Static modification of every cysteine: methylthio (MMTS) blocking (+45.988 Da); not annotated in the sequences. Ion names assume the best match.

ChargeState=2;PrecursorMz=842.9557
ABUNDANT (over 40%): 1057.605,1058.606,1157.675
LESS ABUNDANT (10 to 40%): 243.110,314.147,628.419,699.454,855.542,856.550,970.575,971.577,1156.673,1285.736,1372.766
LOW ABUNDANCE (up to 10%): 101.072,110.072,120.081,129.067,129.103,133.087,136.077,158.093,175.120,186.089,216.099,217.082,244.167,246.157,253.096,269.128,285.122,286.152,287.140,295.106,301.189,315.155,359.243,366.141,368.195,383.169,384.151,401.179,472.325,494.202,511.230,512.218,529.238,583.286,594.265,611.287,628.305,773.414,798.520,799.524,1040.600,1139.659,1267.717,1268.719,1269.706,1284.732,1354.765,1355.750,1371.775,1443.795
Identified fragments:
mz,ion
175.12,y1 +R
246.16,y2 +A
359.24,y3 +L
472.33,y4 +L
628.42,y6 +GV
699.45,y7 +A
798.52,y8 +V
855.54,y9 +G
970.58,y10 +D
1057.61,y11 +S
1156.67,y12 +V
1284.73,y13 +Q
1371.78,y14 +S
129.07,b2 +AG
243.11,b3 +N
314.15,b4 +A
401.18,b5 +S
529.24,b6 +Q
628.31,b7 +V
158.09,y1-NH3
383.17,b5-H2O
384.15,b5-NH3
511.23,b6-H2O
101.07,a2
286.15,a4
186.09,int NA
216.10,int SQ
Peptide call: AGNASQVSDGVAGVLLAR, probability 0.99
Modifications: none; Calculated monoisotopic mass: 1683.8904 Da; Precursor error: +3.8 ppm; Share of listed intensity explained: 44%; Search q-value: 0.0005; Measured neutral mass: 1683.897 Da; Residues the ladder does not order: A1-G2, G13-V14

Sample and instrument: Derived from Saccharomyces cerevisiae. Conditions of this sample: material: mitochondria; method: Orbitrap Exploris 480, DDA positive mode. The digestion used trypsin.